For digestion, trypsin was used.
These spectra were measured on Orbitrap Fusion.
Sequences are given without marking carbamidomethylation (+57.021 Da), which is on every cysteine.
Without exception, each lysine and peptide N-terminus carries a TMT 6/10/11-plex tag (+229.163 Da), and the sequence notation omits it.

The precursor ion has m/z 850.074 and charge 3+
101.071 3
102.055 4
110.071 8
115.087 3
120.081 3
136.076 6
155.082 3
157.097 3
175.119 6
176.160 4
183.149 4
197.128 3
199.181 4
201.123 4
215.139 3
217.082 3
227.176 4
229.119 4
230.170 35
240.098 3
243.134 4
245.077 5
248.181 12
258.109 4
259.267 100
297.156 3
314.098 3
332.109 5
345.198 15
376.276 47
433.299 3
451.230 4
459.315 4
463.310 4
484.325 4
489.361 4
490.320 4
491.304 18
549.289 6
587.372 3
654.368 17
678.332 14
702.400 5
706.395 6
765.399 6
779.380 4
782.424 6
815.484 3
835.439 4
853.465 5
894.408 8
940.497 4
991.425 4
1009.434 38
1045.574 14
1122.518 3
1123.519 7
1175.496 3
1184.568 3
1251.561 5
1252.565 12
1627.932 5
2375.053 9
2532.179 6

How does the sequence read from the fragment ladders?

The precursor's neutral mass is 2547.200 Da, given m/z 850.074 and charge 3+.

y ions in order from the C-terminus, measured from water plus a proton (19.018):
y1 376.276: +357.258 = K(+229.16)
y2 491.304: +115.028 = D
y3 654.368: +163.064 = Y
y4 782.424: +128.056 = Q
y5 853.465: +71.041 = A
y6 940.497: +87.032 = S
y8 1184.568: +244.071 = a gap (could be D + E, or M(+15.99) + P, in either order)
Gap between the last y ion and the whole peptide (MH+): 1363.64 = a stretch that the mass alone does not identify

b series read N-terminus first; origin at a proton (1.007):
b1 345.198: +344.191 = possibly D, after taking off the terminal +229.16
b3 549.289: +204.091 = a gap (could be F + G, in either order)
b4 678.332: +129.043 = E
b5 779.380: +101.048 = T
b6 894.408: +115.028 = D
b7 1009.434: +115.026 = D
b8 1122.518: +113.084 = L/I
b9 1251.561: +129.043 = E

Between the cleavages of b 1251.561 and y 1184.568, by the precursor mass: 113.09 = L/I

These steps get as far as <344.191><204.091>ETDDLEL<244.071>SAQYDK, leaving the gaps open. I and L are not distinguished.

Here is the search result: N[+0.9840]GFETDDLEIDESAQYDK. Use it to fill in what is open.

The gap of 344.191 is [+229.1629]-N[+0.9840], calculated 344.190.
The gap of 204.091 is GF, calculated 204.090.
The gap of 244.071 is DE, calculated 244.070.
Whole peptide: calculated 2547.191 Da, measured 2547.200.

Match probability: 99%
Marked peaks: 376.276 -> y1, 1009.434 -> b7, 230.170 -> intact tag, 491.304 -> y2, 654.368 -> y3, 345.198 -> b1, 678.332 -> b4, 894.408 -> b6, 136.076 -> immonium Y, 549.289 -> b3, 765.399 -> y4-17, 782.424 -> y4, 332.109 -> internal-TDD, 853.465 -> y5, 1251.561 -> b9, 102.055 -> immonium E, 991.425 -> b7-18, 940.497 -> y6, 779.380 -> b5, 1122.518 -> b8, 314.098 -> internal-TDD-18, 101.071 -> immonium Q, 1184.568 -> y8, 120.081 -> immonium F